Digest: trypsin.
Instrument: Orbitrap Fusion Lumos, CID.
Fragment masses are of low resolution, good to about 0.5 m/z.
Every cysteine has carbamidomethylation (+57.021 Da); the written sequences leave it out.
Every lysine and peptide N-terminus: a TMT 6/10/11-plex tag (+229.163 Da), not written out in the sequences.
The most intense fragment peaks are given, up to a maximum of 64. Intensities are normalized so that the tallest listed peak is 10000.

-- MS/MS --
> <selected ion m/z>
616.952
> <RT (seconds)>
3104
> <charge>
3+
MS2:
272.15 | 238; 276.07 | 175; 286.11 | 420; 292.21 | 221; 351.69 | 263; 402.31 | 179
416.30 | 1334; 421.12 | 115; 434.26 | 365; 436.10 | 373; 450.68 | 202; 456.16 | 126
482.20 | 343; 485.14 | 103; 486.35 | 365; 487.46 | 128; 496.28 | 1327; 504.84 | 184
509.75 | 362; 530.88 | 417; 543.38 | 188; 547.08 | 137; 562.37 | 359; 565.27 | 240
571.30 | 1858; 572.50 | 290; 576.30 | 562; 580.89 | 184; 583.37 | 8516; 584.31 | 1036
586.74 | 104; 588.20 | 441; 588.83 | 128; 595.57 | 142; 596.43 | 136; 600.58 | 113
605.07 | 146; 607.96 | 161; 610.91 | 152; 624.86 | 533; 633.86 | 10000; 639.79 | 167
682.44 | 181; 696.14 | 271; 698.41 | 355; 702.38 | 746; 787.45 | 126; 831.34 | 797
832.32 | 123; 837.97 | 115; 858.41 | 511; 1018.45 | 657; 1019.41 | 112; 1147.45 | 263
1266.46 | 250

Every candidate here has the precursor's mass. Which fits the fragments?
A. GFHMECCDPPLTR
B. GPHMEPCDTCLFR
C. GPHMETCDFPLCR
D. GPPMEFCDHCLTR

A, sequence GFHMECCDPPLTR. Count the b and y ions that match: 24 for A, 4 for B, 1 for C and 3 for D.

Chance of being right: 99%
Fragment ions: 486.35 is y4; 583.37 is y5; 292.21 is y5(2+); 698.41 is y6; 858.41 is y7; 1018.45 is y8; 509.75 is y8(2+); 1147.45 is y9; 434.26 is b2; 571.30 is b3; 286.11 is b3(2+); 702.38 is b4; 351.69 is b4(2+); 831.34 is b5; 496.28 is b6(2+); 576.30 is b7(2+); 1266.46 is b8; 633.86 is b8(2+); 624.86 is b8-H2O(2+); 416.30 is b2-H2O or b5(2+); 487.46 is y4+i; 584.31 is y5+i; 832.32 is b5+i; 1019.41 is y8+i